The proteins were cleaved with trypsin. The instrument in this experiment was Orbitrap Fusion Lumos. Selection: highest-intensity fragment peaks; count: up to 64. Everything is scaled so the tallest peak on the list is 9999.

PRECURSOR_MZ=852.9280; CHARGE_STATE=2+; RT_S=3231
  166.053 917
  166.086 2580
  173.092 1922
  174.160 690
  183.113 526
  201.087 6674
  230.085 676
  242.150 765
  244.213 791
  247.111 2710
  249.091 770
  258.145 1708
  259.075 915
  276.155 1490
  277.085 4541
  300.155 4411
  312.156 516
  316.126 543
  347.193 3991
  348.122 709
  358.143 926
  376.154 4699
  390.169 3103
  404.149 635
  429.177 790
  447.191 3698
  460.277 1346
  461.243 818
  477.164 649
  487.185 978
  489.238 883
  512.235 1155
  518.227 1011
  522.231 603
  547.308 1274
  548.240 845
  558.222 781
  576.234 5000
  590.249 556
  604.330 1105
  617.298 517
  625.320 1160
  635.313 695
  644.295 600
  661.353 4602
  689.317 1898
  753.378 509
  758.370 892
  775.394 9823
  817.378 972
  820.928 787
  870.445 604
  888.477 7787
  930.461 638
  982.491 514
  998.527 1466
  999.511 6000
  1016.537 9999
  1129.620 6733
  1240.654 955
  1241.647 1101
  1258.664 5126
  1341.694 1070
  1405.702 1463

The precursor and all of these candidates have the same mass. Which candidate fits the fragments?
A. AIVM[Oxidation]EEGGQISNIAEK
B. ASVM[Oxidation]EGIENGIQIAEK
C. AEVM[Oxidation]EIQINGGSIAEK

Which one? C, AEVM[Oxidation]EIQINGGSIAEK. Count of matched b and y ions: 6 for A, 4 for B and 19 for C.

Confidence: very high, 99%
Peaks accounted for: 1016.537 is y10, 775.394 is y8, 888.477 is y9, 1129.620 is y11, 201.087 is b2, 999.511 is y10-NH3, 1258.664 is y12, 576.234 is b5, 376.154 is int(EVM[Oxidation]), 661.353 is y7, 277.085 is int(M[Oxidation]E), 300.155 is b3, 347.193 is y3, 447.191 is b4, 390.169 is int(M[Oxidation]EI), 247.111 is int(VM[Oxidation]), 173.092 is a2, 689.317 is b6, 258.145 is y2-H2O, 276.155 is y2, 998.527 is y10-H2O, 1405.702 is y13, 460.277 is y4, 547.308 is y5, 625.320 is b6-CH4SO, 512.235 is b5-CH4SO, 604.330 is y6, 1241.647 is y12-NH3, 1341.694 is y13-CH4SO, 518.227 is int(M[Oxidation]EIQ), 817.378 is b7, 1240.654 is y12-H2O, 358.143 is int(EVM[Oxidation]-H2O), 259.075 is int(M[Oxidation]E-H2O), 758.370 is y8-NH3, 489.238 is int(VM[Oxidation]EI), 548.240 is a5, 429.177 is b4-H2O, 820.928 is prec-CH4SO++, 558.222 is b5-H2O, 249.091 is int(M[Oxidation]E-CO), 242.150 is int(IQ), 930.461 is b8, 316.126 is int(NGGS), 753.378 is b7-CH4SO